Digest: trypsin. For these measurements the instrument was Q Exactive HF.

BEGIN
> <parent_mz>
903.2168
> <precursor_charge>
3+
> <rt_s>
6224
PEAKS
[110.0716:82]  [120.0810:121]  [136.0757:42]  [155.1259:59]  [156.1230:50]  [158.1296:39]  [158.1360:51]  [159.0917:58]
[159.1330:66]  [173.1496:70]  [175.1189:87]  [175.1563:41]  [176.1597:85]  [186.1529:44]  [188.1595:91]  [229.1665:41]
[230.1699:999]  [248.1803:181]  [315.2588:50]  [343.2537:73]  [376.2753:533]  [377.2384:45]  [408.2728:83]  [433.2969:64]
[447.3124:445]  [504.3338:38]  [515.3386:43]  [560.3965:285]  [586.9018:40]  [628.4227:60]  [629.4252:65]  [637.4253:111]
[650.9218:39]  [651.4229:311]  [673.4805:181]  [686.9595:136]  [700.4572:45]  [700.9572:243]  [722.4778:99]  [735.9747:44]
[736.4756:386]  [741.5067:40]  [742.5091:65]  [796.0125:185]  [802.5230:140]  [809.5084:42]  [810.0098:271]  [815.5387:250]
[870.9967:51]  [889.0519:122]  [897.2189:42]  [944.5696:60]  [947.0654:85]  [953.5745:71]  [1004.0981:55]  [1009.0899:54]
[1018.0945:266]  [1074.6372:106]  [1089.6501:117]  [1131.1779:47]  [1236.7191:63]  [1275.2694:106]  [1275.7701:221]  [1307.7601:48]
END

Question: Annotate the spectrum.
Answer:
y1: 376.2753
y2: 447.3124
y3: 560.3965
y4: 673.4805
y5: 802.5230
y7: 1089.6501
y8: 1236.7191
y9: 1307.7601
y12²⁺: 947.0654
b1: 343.2537
b3: 815.5387
b3²⁺: 408.2728
b4²⁺: 586.9018
b5²⁺: 651.4229
b6²⁺: 700.9572
b7²⁺: 736.4756
b8²⁺: 810.0098
b10²⁺: 953.5745
b11²⁺: 1018.0945
b12²⁺: 1074.6372
b13²⁺: 1131.1779
b10-H2O²⁺: 944.5696
b11-H2O²⁺: 1009.0899
a1: 315.2588
precursor-H2O³⁺: 897.2189
imm. F: 120.0810
imm. W: 159.0917
tag ion: 230.1699

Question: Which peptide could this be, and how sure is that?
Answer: {"[TMT6plex]-LK[TMT6plex]DK[TMT6plex]EVAFWTELLAK[TMT6plex]": "secure, 99%"}

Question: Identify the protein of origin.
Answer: Carboxylic ester hydrolase (LOC100050992, A0A3Q2HQV6), residues 582 to 596 (not unique: other genes encoding it, 5).

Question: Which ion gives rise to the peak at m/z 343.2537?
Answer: The peak at m/z 343.2537 is the ion b1, which here means the first residue (L), charge 1+.

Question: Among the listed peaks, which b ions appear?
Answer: b1, b3, b4, b5, b6, b7, b8, b10, b11, b12 and b13.

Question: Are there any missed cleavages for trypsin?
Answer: The enzyme failed to cut after K2 and K4, giving a count of 2.